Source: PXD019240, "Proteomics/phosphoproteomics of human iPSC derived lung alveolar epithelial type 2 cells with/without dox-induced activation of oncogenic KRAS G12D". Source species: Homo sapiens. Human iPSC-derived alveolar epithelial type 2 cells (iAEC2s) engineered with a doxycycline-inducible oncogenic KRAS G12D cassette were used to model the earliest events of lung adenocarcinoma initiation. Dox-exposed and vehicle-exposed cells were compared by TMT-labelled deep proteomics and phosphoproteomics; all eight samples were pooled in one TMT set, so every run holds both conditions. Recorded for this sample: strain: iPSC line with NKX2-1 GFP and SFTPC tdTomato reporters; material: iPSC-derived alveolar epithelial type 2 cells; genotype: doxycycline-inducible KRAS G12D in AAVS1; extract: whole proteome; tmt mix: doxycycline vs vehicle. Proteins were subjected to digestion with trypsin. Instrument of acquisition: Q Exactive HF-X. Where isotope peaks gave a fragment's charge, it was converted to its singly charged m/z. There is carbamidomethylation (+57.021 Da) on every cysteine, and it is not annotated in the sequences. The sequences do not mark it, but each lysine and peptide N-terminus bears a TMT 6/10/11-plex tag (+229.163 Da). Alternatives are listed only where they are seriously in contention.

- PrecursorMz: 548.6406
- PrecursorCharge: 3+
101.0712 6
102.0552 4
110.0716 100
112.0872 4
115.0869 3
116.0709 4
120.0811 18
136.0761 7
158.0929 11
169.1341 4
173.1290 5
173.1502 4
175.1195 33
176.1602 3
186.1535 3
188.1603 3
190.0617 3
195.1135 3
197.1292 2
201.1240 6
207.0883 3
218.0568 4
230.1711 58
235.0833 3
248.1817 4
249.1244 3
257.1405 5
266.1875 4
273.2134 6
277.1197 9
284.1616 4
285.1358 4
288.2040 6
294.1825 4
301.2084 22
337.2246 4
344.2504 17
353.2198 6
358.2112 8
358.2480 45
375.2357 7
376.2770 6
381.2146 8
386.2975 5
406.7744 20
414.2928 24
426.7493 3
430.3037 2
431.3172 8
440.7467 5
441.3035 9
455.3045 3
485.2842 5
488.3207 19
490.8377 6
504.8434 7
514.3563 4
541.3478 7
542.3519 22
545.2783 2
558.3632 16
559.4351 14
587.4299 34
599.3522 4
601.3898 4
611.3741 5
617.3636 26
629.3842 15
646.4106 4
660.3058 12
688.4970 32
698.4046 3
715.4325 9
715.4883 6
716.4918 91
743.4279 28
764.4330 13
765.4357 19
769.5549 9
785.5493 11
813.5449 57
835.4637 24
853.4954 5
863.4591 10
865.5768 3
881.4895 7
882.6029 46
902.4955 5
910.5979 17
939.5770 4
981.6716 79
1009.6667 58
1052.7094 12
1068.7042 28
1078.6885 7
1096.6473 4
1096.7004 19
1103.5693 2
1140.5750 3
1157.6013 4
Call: ALQSNHFELSLR
Est. probability: 99%
PTMs: only the fixed ones
Elemental formula: C70[13C]4H119N20[15N]O21
Calculated mass: 1642.8994 Da
Precursor error: +0.4 ppm
Intensity explained: 35%
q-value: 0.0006
Protein's organism: Homo sapiens
Order not shown by the fragments: none
Marked peaks: 101.0712 imm Q, 102.0552 imm E, 110.0716 imm H, 112.0872 imm R-NH3, 120.0811 imm F, 158.0929 y1-NH3, 175.1195 y1, 230.1711 whole tag, 273.2134 a1, 288.2040 y2, 301.2084 b1, 358.2112 y3-NH3, 375.2357 y3, 386.2975 a2, 414.2928 b2, 440.7467 b6²⁺, 488.3207 y4, 514.3563 a3, 542.3519 b3, 599.3522 y5-H2O, 601.3898 a4, 611.3741 b4-H2O, 617.3636 y5, 629.3842 b4, 715.4325 a5, 743.4279 b5, 764.4330 y6, 863.4591 b6-NH3